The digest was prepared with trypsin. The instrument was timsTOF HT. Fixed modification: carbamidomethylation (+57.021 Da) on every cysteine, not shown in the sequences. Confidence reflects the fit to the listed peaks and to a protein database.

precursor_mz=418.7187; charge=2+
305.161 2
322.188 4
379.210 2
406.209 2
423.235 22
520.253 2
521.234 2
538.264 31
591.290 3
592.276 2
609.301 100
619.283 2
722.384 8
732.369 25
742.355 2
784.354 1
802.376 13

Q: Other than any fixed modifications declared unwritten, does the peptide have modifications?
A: The answer is no.

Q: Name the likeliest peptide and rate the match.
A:
#1 NLADTFR 0.99

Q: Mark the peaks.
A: 322.188 (y2) | 423.235 (y3) | 538.264 (y4) | 609.301 (y5) | 722.384 (y6) | 305.161 (y2-NH3) | 406.209 (y3-NH3) | 520.253 (y4-H2O) | 521.234 (y4-NH3) | 591.290 (y5-H2O) | 592.276 (y5-NH3)

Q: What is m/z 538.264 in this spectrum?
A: It is y4 at m/z 538.264: the last 4 residues (DTFR), charge 1+.